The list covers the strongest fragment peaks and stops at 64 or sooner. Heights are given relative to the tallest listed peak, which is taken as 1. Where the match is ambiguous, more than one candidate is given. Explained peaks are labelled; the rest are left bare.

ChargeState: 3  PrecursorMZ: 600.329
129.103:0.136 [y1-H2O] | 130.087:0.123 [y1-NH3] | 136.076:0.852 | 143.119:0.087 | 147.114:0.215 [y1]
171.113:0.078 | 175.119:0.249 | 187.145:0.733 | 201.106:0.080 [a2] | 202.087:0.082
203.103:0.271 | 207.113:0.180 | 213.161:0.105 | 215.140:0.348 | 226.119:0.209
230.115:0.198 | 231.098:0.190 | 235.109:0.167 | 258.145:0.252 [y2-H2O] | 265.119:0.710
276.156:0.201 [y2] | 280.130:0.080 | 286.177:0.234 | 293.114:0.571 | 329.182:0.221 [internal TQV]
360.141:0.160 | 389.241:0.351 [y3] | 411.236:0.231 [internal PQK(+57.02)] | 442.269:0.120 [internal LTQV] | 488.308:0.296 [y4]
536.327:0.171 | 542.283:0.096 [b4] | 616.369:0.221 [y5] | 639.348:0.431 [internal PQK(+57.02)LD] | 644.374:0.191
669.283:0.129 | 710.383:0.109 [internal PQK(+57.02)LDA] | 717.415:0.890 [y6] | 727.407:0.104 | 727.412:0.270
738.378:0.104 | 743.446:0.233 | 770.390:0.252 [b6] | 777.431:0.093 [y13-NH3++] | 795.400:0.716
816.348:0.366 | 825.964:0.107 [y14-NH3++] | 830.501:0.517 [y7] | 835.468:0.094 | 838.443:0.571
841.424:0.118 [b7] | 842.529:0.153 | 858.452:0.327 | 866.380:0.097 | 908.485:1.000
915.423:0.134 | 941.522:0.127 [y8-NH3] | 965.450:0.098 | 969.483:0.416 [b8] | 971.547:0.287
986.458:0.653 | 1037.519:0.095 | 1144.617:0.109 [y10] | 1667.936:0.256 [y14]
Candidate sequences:
* MPQK(+57.02)LDAQLTQVLEK, probability 35%
* (+57.02)-MPQKLDAQLTQVLEK, probability 25%
* M(+57.02)PQKLDAQLTQVLEK, probability 5%
* another sequence or form, probability 35%
Same sequence; the site is what is uncertain.

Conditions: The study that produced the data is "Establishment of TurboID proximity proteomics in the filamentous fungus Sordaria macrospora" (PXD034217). The biological source of the sample is Sordaria macrospora. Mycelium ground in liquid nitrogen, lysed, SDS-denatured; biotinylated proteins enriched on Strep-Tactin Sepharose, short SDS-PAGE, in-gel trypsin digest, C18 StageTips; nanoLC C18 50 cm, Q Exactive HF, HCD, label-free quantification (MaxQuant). Experimental condition: material: mycelium; medium: Sordaria Westergaard's medium with 50 nM biotin and 40 mg/L arginine; time: 4 days growth; treatment: biotin boost 10 µM, 30 min; extract: biotin affinity purification (Strep-Tactin). The sample was digested using trypsin. Instrument of acquisition: Q Exactive HF. Fragment m/z values are singly charged equivalents where a charge could be assigned, and as recorded otherwise.